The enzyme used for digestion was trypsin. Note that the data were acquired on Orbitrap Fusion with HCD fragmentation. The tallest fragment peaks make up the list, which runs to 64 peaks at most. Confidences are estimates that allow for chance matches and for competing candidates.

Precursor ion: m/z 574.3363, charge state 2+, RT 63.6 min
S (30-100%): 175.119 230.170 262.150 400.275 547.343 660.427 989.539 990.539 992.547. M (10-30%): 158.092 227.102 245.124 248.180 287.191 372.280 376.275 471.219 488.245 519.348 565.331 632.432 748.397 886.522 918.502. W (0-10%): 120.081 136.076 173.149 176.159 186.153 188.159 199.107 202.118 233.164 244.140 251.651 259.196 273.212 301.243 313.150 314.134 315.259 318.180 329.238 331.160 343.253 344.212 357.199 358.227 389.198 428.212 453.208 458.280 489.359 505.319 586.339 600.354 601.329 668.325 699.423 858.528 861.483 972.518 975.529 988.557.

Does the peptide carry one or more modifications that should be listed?
Yes. Modification list: a TMT 6/10/11-plex tag on the N-terminus.

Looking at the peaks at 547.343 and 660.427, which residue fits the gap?
The difference is 113.084, which corresponds to leucine or isoleucine (L/I), residue mass 113.084.

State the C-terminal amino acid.
R, that is, arginine.

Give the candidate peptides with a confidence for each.
(tmt)-GIFIPESR
Posterior probability: 99%
Close rivals: none

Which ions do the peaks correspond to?
175.119 [y1], 262.150 [y2], 488.245 [y4], 601.329 [y5], 748.397 [y6], 861.483 [y7], 287.191 [b1], 400.275 [b2], 547.343 [b3], 660.427 [b4], 886.522 [b6], 158.092 [y1-NH3], 244.140 [y2-H2O], 245.124 [y2-NH3], 471.219 [y4-NH3], 259.196 [a1], 372.280 [a2], 519.348 [a3], 632.432 [a4], 858.528 [a6], 565.331 [p-H2O(2+)], 199.107 [internal PE-CO], 227.102 [internal PE], 314.134 [internal PES], 120.081 [imm F], 230.170 [tag ion]